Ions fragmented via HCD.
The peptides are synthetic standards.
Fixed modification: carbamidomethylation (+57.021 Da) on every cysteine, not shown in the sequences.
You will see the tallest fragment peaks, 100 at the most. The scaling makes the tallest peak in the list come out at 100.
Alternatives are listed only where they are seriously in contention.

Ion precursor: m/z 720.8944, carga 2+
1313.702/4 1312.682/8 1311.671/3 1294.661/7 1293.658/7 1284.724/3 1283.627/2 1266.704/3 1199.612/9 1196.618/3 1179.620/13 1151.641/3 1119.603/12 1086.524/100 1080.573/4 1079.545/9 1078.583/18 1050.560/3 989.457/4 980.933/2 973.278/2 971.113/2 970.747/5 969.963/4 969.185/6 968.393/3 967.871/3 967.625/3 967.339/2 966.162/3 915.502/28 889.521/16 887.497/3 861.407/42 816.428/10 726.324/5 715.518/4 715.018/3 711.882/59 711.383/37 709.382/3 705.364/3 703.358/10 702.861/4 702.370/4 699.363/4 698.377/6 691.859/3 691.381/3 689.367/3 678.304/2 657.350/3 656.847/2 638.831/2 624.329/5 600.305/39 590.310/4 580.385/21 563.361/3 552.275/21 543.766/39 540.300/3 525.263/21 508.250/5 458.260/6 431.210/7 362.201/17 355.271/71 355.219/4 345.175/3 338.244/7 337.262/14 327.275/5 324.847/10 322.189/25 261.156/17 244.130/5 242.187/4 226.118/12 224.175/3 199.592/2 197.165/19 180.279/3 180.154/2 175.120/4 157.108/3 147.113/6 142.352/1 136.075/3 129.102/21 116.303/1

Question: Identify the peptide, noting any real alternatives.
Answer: KLLPQPPDTEFR [0.99]

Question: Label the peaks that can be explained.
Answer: 1086.524 -> y9; 355.271 -> b3; 711.882 -> precursor-H2O++; 861.407 -> y7; 543.766 -> y9++; 600.305 -> y10++; 322.189 -> y2; 580.385 -> b5; 552.275 -> y4; 889.521 -> b8; 337.262 -> b3-H2O; 226.118 -> internal PQ; 1119.603 -> b10; 1199.612 -> y10; 1312.682 -> y11; 1294.661 -> y11-H2O; 338.244 -> b3-NH3; 431.210 -> y7++; 327.275 -> a3; 989.457 -> y8; 242.187 -> b2; 175.120 -> y1; 657.350 -> y11++ isotope; 157.108 -> y1-H2O; 224.175 -> b2-H2O; 563.361 -> b5-NH3; 656.847 -> y11++

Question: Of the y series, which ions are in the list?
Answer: y1, y2, y4, y7, y8, y9, y10 and y11.

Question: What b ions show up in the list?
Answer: b2, b3, b5, b8 and b10.